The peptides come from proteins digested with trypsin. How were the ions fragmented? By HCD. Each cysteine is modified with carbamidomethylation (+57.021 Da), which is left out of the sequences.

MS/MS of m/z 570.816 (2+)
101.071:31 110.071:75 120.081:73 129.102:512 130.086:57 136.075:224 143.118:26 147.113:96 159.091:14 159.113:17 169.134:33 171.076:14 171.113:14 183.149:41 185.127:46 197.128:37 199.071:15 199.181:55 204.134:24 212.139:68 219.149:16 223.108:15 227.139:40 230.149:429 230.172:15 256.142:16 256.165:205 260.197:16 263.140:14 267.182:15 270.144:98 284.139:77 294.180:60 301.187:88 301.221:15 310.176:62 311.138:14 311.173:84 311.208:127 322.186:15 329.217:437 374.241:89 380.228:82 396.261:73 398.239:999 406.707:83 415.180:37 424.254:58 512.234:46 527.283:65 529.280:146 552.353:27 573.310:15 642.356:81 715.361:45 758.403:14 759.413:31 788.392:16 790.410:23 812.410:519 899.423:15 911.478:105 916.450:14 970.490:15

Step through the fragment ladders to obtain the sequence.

In neutral form, the 2+ precursor at m/z 570.816 has a mass of 1139.617 Da.

y fragments, read from the C-terminus, starting with one water and one proton (19.018):
y1 147.113: +128.095 = K
y2 204.134: +57.021 = G
y3 301.187: +97.053 = P
y4 398.239: +97.052 = P
y5 529.280: +131.041 = M
y6 715.361: +186.081 = W
y7 812.410: +97.049 = P
y8 911.478: +99.068 = V
The last y ion falls 229.15 short of MH+, which corresponds to possibly K + T

b-ion series, N-terminus onward, starting at 1.007 (a proton):
b2 230.149: +229.142 = possibly K + T
b3 329.217: +99.068 = V

So far the sequence reads <gap 229.142>VPWMPPGK, with masses in place of the unread parts.

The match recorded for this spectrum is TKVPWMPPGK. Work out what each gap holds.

- TK: calculated 229.143, observed 229.142
The whole peptide comes to 1139.616 Da, against 1139.617 measured.

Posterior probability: 99%
Peak annotations: y4 = 398.239 | y7 = 812.410 | y1-H2O = 129.102 | b3 = 329.217 | b2 = 230.149 | y5 = 529.280 | b3-H2O = 311.208 | y8 = 911.478 | y1 = 147.113 | y3 = 301.187 | y7++ = 406.707 | y4-H2O = 380.228 | int(PW) = 284.139 | b2-H2O = 212.139 | y1-NH3 = 130.086 | int(PWMP) = 512.234 | y6 = 715.361 | int(PWM) = 415.180 | int(VP) = 197.128 | int(VP-CO) = 169.134 | y2 = 204.134 | int(PW-CO) = 256.142 | a3 = 301.221 | immonium W = 159.091